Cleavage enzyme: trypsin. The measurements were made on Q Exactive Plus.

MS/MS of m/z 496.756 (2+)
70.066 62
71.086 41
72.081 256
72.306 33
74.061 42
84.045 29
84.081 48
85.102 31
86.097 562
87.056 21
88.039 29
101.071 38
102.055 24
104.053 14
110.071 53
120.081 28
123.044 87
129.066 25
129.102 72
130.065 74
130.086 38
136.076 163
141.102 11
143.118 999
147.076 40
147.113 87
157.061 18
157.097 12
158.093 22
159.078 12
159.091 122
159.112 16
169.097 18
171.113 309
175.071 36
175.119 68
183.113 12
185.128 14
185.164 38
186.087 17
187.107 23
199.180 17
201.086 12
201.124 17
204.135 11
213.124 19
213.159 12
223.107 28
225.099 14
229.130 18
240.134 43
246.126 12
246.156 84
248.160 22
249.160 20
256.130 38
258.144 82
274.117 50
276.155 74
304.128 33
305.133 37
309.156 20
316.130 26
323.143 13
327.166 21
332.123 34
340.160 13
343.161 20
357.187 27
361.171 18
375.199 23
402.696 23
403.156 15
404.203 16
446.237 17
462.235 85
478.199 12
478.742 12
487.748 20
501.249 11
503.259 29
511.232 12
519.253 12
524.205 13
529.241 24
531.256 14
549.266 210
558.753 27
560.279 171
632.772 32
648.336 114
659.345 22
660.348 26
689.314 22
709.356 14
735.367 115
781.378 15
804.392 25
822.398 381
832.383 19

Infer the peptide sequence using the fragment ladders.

The uncharged mass of the precursor at m/z 496.756 (2+) is 991.497 Da.

We read the y series from the C-terminus, starting from water plus a proton (19.018):
y1 147.113: +128.095 = K
y2 276.155: +129.042 = E
y3 462.235: +186.080 = W
y4 549.266: +87.031 = S
y5 648.336: +99.070 = V
y6 735.367: +87.031 = S
y7 822.398: +87.031 = S
Gap from the last y ion to MH+: 170.11 = a gap that could be A + V, or G + L/I

b ladder from the N-terminus, baseline proton = 1.007:
b2 171.113: +170.106 = a gap that could be A + V, or G + L/I
b3 258.144: +87.031 = S

Reading, N- to C-terminus: <170.106>SSVSWEK (unresolved stretches are given as masses).

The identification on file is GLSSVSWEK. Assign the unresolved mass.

170.106 = GL (calculated 170.106)
Total: 991.497 Da calculated, 991.497 Da from the precursor.

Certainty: 99%
Labelled peaks:
  72.081 imm V
  84.045 imm E-H2O
  84.081 imm K-NH3
  86.097 imm L/I
  102.055 imm E
  129.102 y1-H2O
  130.086 y1-NH3
  143.118 a2
  147.076 internal SS-CO
  147.113 y1
  157.061 internal SS-H2O
  159.091 imm W
  159.112 internal SV-CO
  169.097 internal SV-H2O
  171.113 b2
  175.071 internal SS
  183.113 internal LS-H2O
  187.107 internal SV
  201.124 internal LS
  240.134 b3-H2O
  246.126 internal SW-CO
  258.144 b3
  274.117 internal SW
  276.155 y2
  316.130 internal WE
  327.166 b4-H2O
  361.171 internal SSVS
  402.696 y7-H2O^2+
  462.235 y3
  487.748 p-H2O^2+
  531.256 y4-H2O
  549.266 y4
  648.336 y5
  735.367 y6
  804.392 y7-H2O
  822.398 y7